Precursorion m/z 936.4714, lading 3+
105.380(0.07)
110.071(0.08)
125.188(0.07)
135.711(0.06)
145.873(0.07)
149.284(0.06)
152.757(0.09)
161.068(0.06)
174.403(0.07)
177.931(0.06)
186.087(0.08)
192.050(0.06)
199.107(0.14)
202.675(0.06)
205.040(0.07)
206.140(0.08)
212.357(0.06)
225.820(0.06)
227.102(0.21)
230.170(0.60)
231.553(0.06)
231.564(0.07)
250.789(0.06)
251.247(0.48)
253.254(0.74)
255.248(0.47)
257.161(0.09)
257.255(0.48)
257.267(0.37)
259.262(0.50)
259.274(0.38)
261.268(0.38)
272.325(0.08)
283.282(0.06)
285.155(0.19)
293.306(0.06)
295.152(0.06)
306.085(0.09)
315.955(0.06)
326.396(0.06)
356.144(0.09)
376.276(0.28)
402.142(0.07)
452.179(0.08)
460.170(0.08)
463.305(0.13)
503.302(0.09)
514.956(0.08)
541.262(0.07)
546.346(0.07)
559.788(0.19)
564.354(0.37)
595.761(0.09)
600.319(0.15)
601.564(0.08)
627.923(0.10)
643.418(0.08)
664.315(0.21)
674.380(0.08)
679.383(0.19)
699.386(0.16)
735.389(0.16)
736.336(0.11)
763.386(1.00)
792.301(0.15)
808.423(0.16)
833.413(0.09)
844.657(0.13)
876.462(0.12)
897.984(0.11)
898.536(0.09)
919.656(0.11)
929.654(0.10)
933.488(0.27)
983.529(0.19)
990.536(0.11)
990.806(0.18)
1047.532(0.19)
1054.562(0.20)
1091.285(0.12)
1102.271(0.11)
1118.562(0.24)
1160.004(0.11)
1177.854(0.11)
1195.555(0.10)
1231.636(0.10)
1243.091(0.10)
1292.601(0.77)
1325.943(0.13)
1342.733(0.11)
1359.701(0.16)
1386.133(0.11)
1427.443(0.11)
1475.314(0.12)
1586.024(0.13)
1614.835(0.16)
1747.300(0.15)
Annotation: 376.276: y1 | 463.305: y2 | 564.354: y3 | 679.383: y4 | 808.423: y5 | 1195.555: y8 | 1292.601: y9 | 664.315: b4 | 763.386: b5 | 876.462: b6 | 933.488: b7 | 1047.532: b8 | 1118.562: b9 | 1231.636: b10 | 1359.701: b11 | 546.346: y3-H2O | 600.319: b4-CH4SO | 699.386: b5-CH4SO | 983.529: b8-CH4SO | 735.389: a5 | 285.155: int. LGN | 356.144: int. PEE | 230.170: intact tag
Interpretation: [TMT6plex]-M[Oxidation]ETGVLGNALQGVPEEEEDTSK[TMT6plex]
How sure: confident
Formula: C112[13C]8H197N27[15N]2O45S; Mass error: -0.9 ppm; Bonds covered: 15 of 21; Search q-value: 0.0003; Protein: Nuclear autoantigenic sperm protein (MGAL_10B030065, A0A8B6DZP8); Position in protein: 82-103; Protein's organism: Mytilus galloprovincialis

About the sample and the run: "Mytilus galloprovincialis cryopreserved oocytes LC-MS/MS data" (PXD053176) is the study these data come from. Biological source: Mytilus galloprovincialis. Recorded for this sample: material: oocytes; multiplexed conditions: seawater control, DMSO 1.5 M, ethylene glycol 1.5 M, each cryoprotectant with flash freezing or monitored slow freezing; fraction: 3. Enzymatic digestion was performed using trypsin. Note that the instrument was LTQ Orbitrap Elite.